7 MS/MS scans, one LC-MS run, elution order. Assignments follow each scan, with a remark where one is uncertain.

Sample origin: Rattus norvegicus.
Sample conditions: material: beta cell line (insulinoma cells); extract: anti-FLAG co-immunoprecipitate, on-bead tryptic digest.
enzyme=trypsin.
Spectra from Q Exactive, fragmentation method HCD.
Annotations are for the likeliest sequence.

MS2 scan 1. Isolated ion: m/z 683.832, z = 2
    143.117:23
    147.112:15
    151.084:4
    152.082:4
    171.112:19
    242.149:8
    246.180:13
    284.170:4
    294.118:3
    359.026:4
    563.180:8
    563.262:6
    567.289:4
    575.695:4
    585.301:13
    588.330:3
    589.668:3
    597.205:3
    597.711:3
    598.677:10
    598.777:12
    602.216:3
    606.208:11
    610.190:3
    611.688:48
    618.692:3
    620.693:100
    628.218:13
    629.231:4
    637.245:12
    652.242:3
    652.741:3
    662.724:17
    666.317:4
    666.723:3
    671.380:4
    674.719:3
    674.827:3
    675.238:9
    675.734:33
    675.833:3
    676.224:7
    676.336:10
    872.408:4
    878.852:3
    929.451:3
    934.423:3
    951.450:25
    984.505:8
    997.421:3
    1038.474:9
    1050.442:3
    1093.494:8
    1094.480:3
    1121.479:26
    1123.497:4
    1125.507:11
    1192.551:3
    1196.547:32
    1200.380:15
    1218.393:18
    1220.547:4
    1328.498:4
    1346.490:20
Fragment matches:
147.112  y(1)
246.180  y(2)
951.450  y(9)
1038.474  y(10)
1125.507  y(11)
563.262  y(11)++
1196.547  y(12)
598.777  y(12)++
171.112  b(2)
242.149  b(3)
1121.479  b(12)
1220.547  b(13)
934.423  y(9)-NH3
143.117  a(2)
1192.551  a(13)
674.827  parent-H2O++
Interpretation: AVASSPAANNSEVK with a sodium ion in place of a proton (+21.982 Da); the site is not settled
Estimated probability: 40%
Lower-ranked matches: none
Neutral mass: 1365.649 Da

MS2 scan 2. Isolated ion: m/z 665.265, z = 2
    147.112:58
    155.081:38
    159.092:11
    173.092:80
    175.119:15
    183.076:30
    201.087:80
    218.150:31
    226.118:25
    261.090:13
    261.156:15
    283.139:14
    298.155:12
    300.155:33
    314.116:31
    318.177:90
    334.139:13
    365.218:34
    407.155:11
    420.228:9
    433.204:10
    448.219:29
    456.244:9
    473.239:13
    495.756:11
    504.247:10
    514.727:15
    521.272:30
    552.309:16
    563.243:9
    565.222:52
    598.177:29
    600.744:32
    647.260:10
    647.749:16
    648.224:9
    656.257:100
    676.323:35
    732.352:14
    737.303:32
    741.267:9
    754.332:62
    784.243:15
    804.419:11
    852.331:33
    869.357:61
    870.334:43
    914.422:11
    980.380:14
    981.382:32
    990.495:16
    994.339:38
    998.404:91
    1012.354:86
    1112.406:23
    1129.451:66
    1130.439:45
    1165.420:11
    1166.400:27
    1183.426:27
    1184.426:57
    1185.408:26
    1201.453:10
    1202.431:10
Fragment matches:
147.112  y(1)
261.156  y(2)
318.177  y(3)
433.204  y(4)
732.352  y(7)
869.357  y(8)
998.404  y(9)
1129.451  y(10)
565.222  y(10)++
600.744  y(11)++
201.087  b(2)
598.177  b(5)
784.243  b(7)
1012.354  b(9)
1183.426  b(11)
852.331  y(8)-NH3
981.382  y(9)-NH3
183.076  b(2)-H2O
314.116  b(3)-H2O
994.339  b(9)-H2O
1166.400  b(11)-NH3
173.092  a(2)
656.257  parent-H2O++
261.090  internal-ME
300.155  internal-GEI
Interpretation: EAMEDGEIDGNK, carrying a sodium ion in place of a proton (+21.982 Da) at an undetermined site
Estimated probability: 90%
Lower-ranked matches: none
Neutral mass: 1328.515 Da

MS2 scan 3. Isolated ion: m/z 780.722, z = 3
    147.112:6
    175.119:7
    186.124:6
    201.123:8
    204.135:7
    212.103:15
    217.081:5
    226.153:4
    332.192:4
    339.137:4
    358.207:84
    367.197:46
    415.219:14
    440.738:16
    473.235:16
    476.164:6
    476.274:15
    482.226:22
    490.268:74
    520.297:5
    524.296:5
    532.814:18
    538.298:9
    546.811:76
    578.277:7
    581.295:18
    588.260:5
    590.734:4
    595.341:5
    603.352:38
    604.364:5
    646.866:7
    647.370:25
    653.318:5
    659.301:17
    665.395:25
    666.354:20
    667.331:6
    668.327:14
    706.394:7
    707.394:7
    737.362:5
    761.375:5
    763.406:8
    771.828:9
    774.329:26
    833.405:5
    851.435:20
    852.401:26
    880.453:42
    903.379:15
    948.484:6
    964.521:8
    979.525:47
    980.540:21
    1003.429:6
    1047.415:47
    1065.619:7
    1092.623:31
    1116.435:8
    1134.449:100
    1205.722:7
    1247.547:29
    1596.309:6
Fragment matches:
147.112  y(1)
358.207  y(3)
473.235  y(4)
588.260  y(5)
659.301  y(6)
774.329  y(7)
903.379  y(8)
1047.415  y(10)
1134.449  y(11)
1247.547  y(12)
226.153  b(2)
880.453  b(8)
440.738  b(8)++
979.525  b(9)
490.268  b(9)++
1092.623  b(10)
546.811  b(10)++
1205.722  b(11)
603.352  b(11)++
646.866  b(12)++
1116.435  y(11)-H2O
647.370  b(6)-NH3
538.298  b(10)-NH3++
201.123  internal-LS
212.103  internal-PN
217.081  internal-SE
Interpretation: KPARPNSEVLLSGSEDADDPNK at M+1
Estimated probability: 99%
Lower-ranked matches: none
PTMs: none
Theoretical neutral mass: 2338.1401 Da
Neutral mass: 2339.144 Da (M+1 peak)
Order taken from the database: K1-P2, A3-E8, G13-S14, P20-N21

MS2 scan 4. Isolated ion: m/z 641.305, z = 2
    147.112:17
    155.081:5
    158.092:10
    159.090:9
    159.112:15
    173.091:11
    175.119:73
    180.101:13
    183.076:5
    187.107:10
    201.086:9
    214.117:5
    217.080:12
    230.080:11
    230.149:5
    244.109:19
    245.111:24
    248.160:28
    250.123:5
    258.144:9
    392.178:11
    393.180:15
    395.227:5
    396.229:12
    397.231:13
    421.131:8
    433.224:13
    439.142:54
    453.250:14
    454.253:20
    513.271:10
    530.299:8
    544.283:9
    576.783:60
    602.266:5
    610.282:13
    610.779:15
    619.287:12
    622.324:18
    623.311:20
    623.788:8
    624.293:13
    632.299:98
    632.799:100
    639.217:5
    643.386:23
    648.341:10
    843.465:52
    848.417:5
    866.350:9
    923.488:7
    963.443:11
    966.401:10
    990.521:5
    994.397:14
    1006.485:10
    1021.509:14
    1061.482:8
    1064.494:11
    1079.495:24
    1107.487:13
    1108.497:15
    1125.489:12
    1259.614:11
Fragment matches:
175.119  y(1)
530.299  y(4)
643.386  y(5)
843.465  y(7)
576.783  y(10)++
201.086  b(2)
439.142  b(4)
639.217  b(6)
866.350  b(8)
994.397  b(9)
1107.487  b(10)
158.092  y(1)-NH3
513.271  y(4)-NH3
963.443  y(8)-NH3
1064.494  y(9)-NH3
183.076  b(2)-H2O
421.131  b(4)-H2O
173.091  a(2)
1079.495  a(10)
632.299  parent-H2O++
632.799  parent-NH3++
1108.497  b(10) M+1
Interpretation: EATDAELNQLR with a sodium ion in place of a proton (+21.982 Da) (unlocalised)
Estimated probability: 90%
Lower-ranked matches: none
Organism: Rattus norvegicus
Neutral mass: 1280.595 Da

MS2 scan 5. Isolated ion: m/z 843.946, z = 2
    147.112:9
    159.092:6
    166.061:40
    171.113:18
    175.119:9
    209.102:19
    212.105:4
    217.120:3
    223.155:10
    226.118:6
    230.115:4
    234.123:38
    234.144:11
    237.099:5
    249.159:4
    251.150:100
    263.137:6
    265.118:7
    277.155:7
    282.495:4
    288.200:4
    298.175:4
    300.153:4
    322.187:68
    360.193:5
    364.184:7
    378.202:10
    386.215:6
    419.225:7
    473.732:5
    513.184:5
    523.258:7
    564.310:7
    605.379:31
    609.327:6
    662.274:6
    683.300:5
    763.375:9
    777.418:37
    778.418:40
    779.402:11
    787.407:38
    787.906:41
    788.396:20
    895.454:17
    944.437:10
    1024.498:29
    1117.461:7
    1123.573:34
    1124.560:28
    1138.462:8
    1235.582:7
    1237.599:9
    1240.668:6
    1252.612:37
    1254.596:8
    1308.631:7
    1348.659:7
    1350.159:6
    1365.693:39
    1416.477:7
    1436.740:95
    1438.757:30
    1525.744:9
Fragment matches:
147.112  y(1)
234.144  y(2)
419.225  y(4)
1024.498  y(9)
1123.573  y(10)
1252.612  y(11)
1365.693  y(12)
1436.740  y(13)
787.407  y(14)++
251.150  b(2)
322.187  b(3)
564.310  b(5)
217.120  y(2)-NH3
1235.582  y(11)-NH3
1348.659  y(12)-NH3
223.155  a(2)
209.102  internal-HA
265.118  internal-E[+21.9819]L
364.184  internal-VE[+21.9819]L
787.906  y(14)++ M+1
Interpretation: IHALEVELQNVGQSK plus a sodium ion in place of a proton (+21.982 Da), site not determined
Estimated probability: 90%
Lower-ranked matches: none
Organism: Rattus norvegicus
Neutral mass: 1685.877 Da

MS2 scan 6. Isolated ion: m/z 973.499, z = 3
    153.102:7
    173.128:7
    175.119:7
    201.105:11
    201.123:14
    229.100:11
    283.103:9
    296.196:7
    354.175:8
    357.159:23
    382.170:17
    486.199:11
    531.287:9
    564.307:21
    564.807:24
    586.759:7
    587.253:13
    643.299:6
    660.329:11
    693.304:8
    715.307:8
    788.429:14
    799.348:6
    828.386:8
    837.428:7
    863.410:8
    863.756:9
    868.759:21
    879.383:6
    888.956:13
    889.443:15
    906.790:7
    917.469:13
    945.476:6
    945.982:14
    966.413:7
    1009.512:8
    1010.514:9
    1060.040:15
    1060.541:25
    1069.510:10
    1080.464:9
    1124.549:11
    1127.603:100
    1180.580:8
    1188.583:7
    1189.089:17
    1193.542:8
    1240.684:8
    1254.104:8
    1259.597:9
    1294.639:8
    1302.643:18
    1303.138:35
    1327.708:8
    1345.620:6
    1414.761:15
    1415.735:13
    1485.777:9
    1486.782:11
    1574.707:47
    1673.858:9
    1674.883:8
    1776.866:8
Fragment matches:
175.119  y(1)
531.287  y(4)
660.329  y(5)
788.429  y(6)
917.469  y(7)
1127.603  y(9)
564.307  y(9)++
1240.684  y(10)
1327.708  y(11)
1414.761  y(12)
1485.777  y(13)
1673.858  y(15)
837.428  y(15)++
1776.866  y(16)
888.956  y(16)++
945.476  y(17)++
1009.512  y(18)++
1060.040  y(19)++
1124.549  y(20)++
1188.583  y(21)++
1254.104  y(22)++
1302.643  y(23)++
868.759  y(23)+++
201.123  b(2)
643.299  y(5)-NH3
296.196  b(3)-H2O
1010.514  b(9)-H2O
173.128  a(2)
201.105  internal-PM-CO
229.100  internal-PM
357.159  internal-PMQ
486.199  internal-PMQE
715.307  internal-PMQETQ
564.807  y(9)++ M+1
945.982  y(17)++ M+1
1060.541  y(19)++ M+1
1189.089  y(21)++ M+1
1303.138  y(23)++ M+1
1486.782  y(13) M+1
Interpretation: LSLPMQETQLCSTASSLPLEKEEQVR at M+1
Estimated probability: 99%
Lower-ranked matches: none
PTMs: none
Theoretical neutral mass: 2916.4573 Da
Organism: Rattus norvegicus
Neutral mass: 2917.475 Da (M+1 peak)
Order taken from the database: L1-S2, S12-T13, P18-L19, E23-V25

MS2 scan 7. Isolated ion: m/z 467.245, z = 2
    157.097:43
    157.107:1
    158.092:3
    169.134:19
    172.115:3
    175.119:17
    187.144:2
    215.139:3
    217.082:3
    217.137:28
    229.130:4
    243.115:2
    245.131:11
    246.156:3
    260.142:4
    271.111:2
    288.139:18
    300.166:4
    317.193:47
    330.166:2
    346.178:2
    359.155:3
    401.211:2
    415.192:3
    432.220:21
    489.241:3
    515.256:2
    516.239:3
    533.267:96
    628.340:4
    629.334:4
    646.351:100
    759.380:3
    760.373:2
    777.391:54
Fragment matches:
175.119  y(1)
246.156  y(2)
317.193  y(3)
432.220  y(4)
533.267  y(5)
646.351  y(6)
777.391  y(7)
157.097  b(1)
288.139  b(2)
157.107  y(1)-H2O
158.092  y(1)-NH3
229.130  y(2)-NH3
300.166  y(3)-NH3
415.192  y(4)-NH3
515.256  y(5)-H2O
516.239  y(5)-NH3
628.340  y(6)-H2O
260.142  a(2)
187.144  internal-IT-CO
215.139  internal-IT
217.082  internal-TD
217.137  internal-MI-CO
245.131  internal-MI
330.166  internal-ITD
346.178  internal-MIT
359.155  internal-TDAA
Interpretation: [+43.0058]-LMITDAAR
Estimated probability: 90%
Lower-ranked matches: none
PTMs: carbamylation on the N-terminus
Theoretical neutral mass: 932.4750 Da
Organism: Rattus norvegicus
Neutral mass: 932.475 Da
Order taken from the database: none